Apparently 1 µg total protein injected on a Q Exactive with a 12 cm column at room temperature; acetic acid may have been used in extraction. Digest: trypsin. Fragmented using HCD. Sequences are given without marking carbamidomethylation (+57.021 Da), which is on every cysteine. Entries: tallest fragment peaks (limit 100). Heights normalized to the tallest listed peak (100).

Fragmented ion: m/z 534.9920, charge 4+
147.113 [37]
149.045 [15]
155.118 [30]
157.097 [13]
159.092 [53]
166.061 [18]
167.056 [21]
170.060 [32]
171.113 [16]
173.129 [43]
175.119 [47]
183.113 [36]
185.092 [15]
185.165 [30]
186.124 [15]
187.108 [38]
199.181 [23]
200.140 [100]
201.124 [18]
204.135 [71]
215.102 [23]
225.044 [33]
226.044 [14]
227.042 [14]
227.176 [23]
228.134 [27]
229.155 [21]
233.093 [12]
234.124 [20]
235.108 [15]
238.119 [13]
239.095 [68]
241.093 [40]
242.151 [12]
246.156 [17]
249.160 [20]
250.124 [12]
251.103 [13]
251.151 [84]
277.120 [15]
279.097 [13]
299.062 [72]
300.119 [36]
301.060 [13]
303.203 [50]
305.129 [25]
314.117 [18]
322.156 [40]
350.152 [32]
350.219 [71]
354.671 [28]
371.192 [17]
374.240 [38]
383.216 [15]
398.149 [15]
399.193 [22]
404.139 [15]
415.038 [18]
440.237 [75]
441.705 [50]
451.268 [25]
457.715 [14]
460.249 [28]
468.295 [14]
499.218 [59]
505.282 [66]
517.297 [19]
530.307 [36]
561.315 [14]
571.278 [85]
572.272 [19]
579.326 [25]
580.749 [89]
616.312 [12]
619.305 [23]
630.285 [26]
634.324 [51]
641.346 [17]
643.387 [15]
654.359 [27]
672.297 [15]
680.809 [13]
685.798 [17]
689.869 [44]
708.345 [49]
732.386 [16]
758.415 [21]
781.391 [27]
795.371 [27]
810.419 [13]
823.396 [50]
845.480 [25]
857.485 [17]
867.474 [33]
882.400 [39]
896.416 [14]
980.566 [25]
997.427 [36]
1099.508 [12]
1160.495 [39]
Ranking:
1) WYICGPTVYDSSHMGHAR, 99%
Modifications: only the fixed ones; Formula: C94H133N27O27S2; Matched intensity: 26%; Backbone bonds with an ion: 13 of 17; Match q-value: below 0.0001; Observed mass: 2135.939 Da; Residues the ladder does not order: W1-Y2, I3-P6
Marked peaks: 159.09 [imm. W]; 175.12 [y(1)]; 246.16 [y(2)]; 322.16 [a(2)]; 350.15 [b(2)]; 354.67 [y(6)^2+]; 383.22 [y(3)]; 440.24 [y(4)]; 441.71 [y(8)^2+]; 499.22 [y(9)^2+]; 571.28 [y(5)]; 580.75 [y(10)^2+]; 630.29 [y(11)^2+]; 672.30 [y(12)-NH3^2+]; 680.81 [y(12)^2+]; 795.37 [y(7)]; 882.40 [y(8)]; 997.43 [y(9)]; 1160.50 [y(10)]
Likely interfering peptide: IHVTQEDFEMAVGK [z=3] - 147.11 [y(1)]; 204.14 [y(2)]; 251.15 [b(2)]; 303.20 [y(3)]; 350.22 [b(3)]; 374.24 [y(4)]; 451.27 [b(4)]; 505.28 [y(5)]; 579.33 [b(5)]; 634.32 [y(6)]; 781.39 [y(7)]; 823.40 [b(7)]; 896.42 [y(8)]; 1099.51 [b(9)]